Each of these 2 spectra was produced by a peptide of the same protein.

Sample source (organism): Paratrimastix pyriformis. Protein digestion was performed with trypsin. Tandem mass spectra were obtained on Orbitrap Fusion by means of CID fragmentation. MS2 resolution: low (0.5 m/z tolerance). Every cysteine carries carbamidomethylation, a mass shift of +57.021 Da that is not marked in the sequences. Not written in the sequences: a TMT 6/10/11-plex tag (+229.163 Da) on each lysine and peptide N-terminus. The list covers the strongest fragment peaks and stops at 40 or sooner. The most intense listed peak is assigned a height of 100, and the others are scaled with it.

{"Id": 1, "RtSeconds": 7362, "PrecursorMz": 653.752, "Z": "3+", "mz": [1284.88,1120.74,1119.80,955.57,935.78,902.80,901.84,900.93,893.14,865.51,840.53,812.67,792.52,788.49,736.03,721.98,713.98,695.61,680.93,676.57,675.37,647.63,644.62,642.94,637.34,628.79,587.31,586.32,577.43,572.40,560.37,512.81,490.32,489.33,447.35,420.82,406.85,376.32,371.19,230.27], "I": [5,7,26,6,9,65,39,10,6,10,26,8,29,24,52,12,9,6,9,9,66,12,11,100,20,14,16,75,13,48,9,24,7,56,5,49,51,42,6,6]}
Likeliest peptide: KGPVPSFLWLK - confident
Peak assignments:
371.19 b3²⁺
376.32 y1
420.82 b4²⁺
489.33 y2
490.32 y2 isotope
512.81 b6²⁺
560.37 y7²⁺
577.43 b7-H2O²⁺
586.32 b7²⁺
642.94 b8²⁺
644.62 b2
675.37 y3
676.57 y3 isotope
736.03 b9²⁺
788.49 y4
792.52 b10²⁺
812.67 a4
840.53 b4
935.78 y5
1119.80 y7
1120.74 y7 isotope
1284.88 b8

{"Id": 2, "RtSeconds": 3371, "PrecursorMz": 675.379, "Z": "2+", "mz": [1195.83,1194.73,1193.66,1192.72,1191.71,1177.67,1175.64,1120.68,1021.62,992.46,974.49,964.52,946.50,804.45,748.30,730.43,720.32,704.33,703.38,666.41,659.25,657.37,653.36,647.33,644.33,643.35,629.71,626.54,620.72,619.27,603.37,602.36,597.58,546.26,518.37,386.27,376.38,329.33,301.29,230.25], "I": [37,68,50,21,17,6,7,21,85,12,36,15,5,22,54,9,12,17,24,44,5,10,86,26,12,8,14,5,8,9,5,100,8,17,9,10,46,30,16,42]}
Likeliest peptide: VGCTTPEK - confident
Peak assignments:
301.29 a1
329.33 b1
376.38 y1
386.27 b2
518.37 a3
546.26 b3
602.36 y3
603.37 y3 isotope
647.33 b4
666.41 prec-H2O²⁺
703.38 y4
730.43 b5-H2O
748.30 b5
804.45 y5
964.52 y6
974.49 b7
1021.62 y7

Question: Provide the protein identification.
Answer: Glycolipid transfer protein (PAPYR_5931, A0ABQ8UIY4).

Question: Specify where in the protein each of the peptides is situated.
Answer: KGPVPSFLWLK (103-113), VGCTTPEK (174-181).

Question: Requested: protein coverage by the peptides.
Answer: 5% of the sequence (19 out of 346 residues).